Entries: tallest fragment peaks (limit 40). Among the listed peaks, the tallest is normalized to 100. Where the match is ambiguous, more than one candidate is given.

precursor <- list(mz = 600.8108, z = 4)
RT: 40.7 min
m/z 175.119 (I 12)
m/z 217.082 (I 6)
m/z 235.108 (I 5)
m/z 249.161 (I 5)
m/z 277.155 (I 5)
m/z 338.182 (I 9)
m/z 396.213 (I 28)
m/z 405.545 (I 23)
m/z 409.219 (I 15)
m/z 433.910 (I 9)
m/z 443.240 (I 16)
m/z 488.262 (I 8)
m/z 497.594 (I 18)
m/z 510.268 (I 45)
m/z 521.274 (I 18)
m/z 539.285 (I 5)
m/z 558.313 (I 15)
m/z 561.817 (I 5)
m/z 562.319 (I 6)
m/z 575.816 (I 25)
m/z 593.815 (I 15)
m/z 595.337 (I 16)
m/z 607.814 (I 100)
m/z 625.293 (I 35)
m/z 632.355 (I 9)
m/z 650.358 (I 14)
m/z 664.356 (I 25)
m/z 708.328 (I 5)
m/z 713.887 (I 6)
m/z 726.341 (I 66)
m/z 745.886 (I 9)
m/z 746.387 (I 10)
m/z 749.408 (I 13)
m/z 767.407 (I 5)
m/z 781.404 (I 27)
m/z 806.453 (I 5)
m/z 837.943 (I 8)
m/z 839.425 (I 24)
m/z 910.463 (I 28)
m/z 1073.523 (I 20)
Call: GKKRHEM(ox)PPHIYAITDTAYR
Estimated confidence: 98%
Also possible: none found
Modified residues: oxidation on M7
Calculated mass: 2399.2168 Da
Error: -1.1 ppm
Share of listed intensity explained: 77%
Bond coverage: 11 of 19
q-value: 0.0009
From protein: Myosin-9 (MYH9, P35579)
Position in protein: 140-159
Neutral mass: 2399.214 Da
Assignments: 175.119 = y1, 217.082 = int(TD), 235.108 = int(YA), 249.161 = int(IY-CO), 277.155 = int(IY), 338.182 = y2, 405.545 = b10^3, 409.219 = y3, 443.240 = b11^3, 497.594 = b12^3, 510.268 = y4, 521.274 = b13^3, 539.285 = b9^2, 593.815 = y10^2, 607.814 = b10^2, 625.293 = y5, 664.356 = b11^2, 708.328 = y6-H2O, 726.341 = y6, 745.886 = b12^2, 746.387 = b12^2 iso1, 781.404 = b13^2, 837.943 = b14^2, 839.425 = y7, 910.463 = y8, 1073.523 = y9

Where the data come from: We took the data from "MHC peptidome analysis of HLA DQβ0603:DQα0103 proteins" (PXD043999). This sample is of Homo sapiens origin. HLA-DQ peptides eluted from purified protein, C18 cartridge cleanup (0.1% TFA wash, 50% acetonitrile elution), nanoLC C18 60 min gradient, Q Exactive data-dependent CID MS/MS, label free. Experimental condition: material: EBV-transformed B cell line, HLA-DQ peptidome. The samples were not digested with a protease. The peptide ions were fragmented by HCD; the mass spectrometer was Q Exactive.